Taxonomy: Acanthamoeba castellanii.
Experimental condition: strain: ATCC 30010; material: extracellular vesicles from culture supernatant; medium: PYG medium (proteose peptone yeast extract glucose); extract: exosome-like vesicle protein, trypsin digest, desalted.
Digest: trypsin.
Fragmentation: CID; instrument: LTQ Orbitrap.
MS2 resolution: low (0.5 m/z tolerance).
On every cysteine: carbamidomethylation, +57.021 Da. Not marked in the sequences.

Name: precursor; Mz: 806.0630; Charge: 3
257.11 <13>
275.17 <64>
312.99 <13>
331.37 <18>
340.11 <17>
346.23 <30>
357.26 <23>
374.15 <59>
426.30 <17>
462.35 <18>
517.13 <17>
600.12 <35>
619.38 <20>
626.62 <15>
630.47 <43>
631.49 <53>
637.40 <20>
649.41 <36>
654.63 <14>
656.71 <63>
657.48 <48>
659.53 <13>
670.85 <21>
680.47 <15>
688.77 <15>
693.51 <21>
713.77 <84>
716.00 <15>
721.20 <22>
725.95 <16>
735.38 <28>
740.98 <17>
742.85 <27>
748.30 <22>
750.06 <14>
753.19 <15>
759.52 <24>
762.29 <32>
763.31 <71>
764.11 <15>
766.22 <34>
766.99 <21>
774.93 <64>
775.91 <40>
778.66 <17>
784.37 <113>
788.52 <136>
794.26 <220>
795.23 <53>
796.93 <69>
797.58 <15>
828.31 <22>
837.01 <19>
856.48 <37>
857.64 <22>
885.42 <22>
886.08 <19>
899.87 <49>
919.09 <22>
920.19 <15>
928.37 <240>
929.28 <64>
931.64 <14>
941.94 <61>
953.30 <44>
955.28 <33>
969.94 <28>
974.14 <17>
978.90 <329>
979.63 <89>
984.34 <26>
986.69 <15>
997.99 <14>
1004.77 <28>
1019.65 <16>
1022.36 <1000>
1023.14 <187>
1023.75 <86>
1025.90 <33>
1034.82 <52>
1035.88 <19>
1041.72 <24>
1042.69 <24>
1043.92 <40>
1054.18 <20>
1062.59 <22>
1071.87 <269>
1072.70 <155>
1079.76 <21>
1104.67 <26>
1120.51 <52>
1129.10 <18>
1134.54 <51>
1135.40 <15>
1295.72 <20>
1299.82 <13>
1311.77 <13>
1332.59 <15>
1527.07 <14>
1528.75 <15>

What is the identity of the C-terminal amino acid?
Lysine [K].

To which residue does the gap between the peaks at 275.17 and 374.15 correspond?
The distance between the peaks is 98.98, which fits the residue mass of valine (V), 99.07.

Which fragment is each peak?
b2 (275.17), a3 (346.23), b3 (374.15), b6 (619.38), y5 (630.47), y12²⁺ (713.77), y16²⁺ or y8-NH3 (928.37), y17²⁺ (978.90), y18²⁺ (1022.36), y19²⁺ (1071.87), b10 (1104.67)

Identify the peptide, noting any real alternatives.
1) CNVSTGSWVLNRPEADLWPSK [0.99]

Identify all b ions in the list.
b2, b3, b6 and b10.